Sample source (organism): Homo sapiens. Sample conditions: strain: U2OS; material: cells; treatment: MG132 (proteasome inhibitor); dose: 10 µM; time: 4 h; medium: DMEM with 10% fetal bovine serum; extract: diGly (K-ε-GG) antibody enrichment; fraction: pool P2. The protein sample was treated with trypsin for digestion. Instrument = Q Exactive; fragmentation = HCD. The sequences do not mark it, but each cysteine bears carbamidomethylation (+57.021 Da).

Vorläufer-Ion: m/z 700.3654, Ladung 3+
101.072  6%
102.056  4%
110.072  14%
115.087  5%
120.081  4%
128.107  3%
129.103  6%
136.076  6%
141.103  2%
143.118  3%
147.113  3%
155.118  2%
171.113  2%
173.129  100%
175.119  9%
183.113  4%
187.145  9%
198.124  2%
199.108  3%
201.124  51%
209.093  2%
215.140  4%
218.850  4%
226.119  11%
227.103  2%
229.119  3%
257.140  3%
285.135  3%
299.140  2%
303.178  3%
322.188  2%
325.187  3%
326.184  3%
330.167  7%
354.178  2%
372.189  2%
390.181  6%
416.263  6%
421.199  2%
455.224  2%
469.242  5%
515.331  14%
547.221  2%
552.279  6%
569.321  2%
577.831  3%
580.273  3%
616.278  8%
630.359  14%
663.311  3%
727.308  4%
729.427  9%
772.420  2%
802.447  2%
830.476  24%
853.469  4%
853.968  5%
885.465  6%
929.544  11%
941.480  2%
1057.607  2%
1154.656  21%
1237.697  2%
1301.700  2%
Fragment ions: y1 175.119 | y2 303.178 | y3 416.263 | y4 515.331 | y5 630.359 | y6 729.427 | y7 830.476 | y8 929.544 | y9 1057.607 | y10 1154.656 | y10++ 577.831 | y11 1301.700 | y12++ 772.420 | y14++ 885.465 | b2 201.124 | b3 330.167 | y10-NH3++ 569.321 | y11-CH4SO 1237.697 | y14-CH4SO++ 853.469 | y15-NH3++ 941.480 | b2-H2O 183.113 | a2 173.129 | internal PQ-CO 198.124 | internal EP-CO 199.108 | internal EP-H2O 209.093 | internal PQ 226.119 | internal EP 227.103 | internal VE 229.119 | internal PQV 325.187 | internal EK[GG]-H2O 354.178 | internal EK[GG] 372.189 | internal K[GG]M[Oxidation] 390.181 | internal PEK[GG] 469.242 | internal PEK[GG]M[Oxidation] 616.278 | Q immonium 101.072 | E immonium 102.056 | y14-CH4SO++ isotope 853.968
ID: TVEPEK[GG]M[Oxidation]PQVTVDVLQR (99%)
Elemental formula: C89H151N25O31S | Matched intensity: 78% | Bond coverage: 14 of 16 | Protein match: Fanconi anemia group A protein (FANCA, O15360) | Taxon: Homo sapiens | Order not shown by the fragments: T1-V2, P4-E5